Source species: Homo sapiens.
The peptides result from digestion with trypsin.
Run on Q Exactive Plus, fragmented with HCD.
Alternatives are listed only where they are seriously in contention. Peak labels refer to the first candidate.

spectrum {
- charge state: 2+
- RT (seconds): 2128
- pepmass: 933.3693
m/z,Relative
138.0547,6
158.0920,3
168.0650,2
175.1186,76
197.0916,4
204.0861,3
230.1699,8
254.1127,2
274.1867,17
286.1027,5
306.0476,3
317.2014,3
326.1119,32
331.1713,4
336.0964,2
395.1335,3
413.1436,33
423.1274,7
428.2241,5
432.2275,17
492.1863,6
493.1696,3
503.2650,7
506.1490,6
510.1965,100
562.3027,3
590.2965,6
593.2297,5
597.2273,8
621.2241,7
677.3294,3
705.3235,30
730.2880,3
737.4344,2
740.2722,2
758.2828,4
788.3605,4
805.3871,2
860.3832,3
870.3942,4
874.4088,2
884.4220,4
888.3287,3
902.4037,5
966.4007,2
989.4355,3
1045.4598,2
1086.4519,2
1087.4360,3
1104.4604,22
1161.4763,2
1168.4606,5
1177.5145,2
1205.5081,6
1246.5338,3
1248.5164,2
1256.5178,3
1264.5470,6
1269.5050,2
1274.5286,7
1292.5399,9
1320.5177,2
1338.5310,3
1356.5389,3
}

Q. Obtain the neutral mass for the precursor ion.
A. 1864.724 Da [(m/z − 1.00728) × 2].

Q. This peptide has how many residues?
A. 15 amino acid residues.

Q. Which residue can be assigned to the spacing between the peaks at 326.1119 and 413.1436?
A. Delta = 87.0317; match: serine (S) (residue mass 87.0320).

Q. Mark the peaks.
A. [(175.1186, "y1 +R"), (326.1119, "y2 +C(+47.98)"), (413.1436, "y3 +S"), (510.1965, "y4 +P"), (597.2273, "y5 +S"), (317.2014, "b1 +(+229.16)-S"), (432.2275, "b2 +D"), (503.2650, "b3 +A"), (590.2965, "b4 +S"), (705.3235, "b5 +D"), (966.4007, "b7 +M(+15.99)N"), (1168.4606, "b9 +SD"), (1269.5050, "b10 +T"), (1356.5389, "b11 +S"), (158.0920, "y1-NH3"), (395.1335, "y3-H2O"), (492.1863, "y4-H2O"), (493.1696, "y4-NH3"), (788.3605, "b6-CH4SO"), (902.4037, "b7-CH4SO"), (989.4355, "b8-CH4SO"), (1104.4604, "b9-CH4SO"), (1205.5081, "b10-CH4SO"), (1292.5399, "b11-CH4SO"), (1338.5310, "b11-H2O"), (562.3027, "a4"), (677.3294, "a5"), (230.1699, "tag ion")]

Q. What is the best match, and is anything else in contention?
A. (+229.16)-SDASDM(+15.99)NSDTSPSC(+47.98)R - 90%

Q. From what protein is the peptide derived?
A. Proline and serine-rich protein 2 (PROSER2, Q86WR7), residues 8 to 22.